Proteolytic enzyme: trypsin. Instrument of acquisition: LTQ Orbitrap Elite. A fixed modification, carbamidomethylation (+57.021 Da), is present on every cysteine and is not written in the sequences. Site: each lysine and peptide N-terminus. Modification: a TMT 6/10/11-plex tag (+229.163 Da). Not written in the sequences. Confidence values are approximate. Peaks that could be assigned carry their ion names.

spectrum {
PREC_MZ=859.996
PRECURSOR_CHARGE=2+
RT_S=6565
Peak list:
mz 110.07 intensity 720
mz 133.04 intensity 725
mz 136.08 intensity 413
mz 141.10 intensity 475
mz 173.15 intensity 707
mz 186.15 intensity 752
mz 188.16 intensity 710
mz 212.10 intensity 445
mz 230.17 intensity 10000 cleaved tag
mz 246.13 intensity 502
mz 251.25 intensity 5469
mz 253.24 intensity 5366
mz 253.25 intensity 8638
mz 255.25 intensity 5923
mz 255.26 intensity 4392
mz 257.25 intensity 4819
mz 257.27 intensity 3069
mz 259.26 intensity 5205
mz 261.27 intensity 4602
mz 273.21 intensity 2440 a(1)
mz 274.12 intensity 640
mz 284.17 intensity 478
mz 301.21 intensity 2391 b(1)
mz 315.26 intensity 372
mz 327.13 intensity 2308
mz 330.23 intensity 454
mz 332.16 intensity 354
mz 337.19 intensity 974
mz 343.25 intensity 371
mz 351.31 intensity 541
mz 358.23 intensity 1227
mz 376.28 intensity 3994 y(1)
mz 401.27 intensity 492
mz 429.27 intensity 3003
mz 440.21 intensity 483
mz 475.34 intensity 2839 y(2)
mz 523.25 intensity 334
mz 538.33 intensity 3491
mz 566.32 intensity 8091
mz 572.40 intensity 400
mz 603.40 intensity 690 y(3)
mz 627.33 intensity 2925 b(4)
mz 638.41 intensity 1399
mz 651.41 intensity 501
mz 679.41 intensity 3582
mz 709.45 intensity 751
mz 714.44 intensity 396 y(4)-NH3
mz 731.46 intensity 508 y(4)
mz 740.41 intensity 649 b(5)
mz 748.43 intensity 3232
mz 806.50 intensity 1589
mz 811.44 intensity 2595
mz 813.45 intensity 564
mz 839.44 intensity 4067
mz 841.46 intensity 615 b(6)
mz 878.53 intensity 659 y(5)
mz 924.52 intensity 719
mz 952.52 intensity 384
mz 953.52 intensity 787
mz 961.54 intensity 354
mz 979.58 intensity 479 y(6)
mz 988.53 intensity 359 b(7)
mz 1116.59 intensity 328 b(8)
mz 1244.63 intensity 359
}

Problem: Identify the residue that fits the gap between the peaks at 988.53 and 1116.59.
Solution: The residue mass of glutamine (Q) is 128.06, which matches the gap of 128.06.

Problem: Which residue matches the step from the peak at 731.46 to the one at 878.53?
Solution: A difference of 147.07 is observed; it matches phenylalanine (F), residue mass 147.07.

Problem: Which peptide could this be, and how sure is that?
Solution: APNDITFQQVK (0.99)
Probable second peptide in the scan: QAHLCILANNCDEPAYVK, charge 3, m/z 858.78; its peaks: b(2) 429.27, b(3) 566.32, y(3) 638.41, b(4) 679.41, y(4) 709.45, y(5) 806.50, b(5) 839.44, b(6) 952.52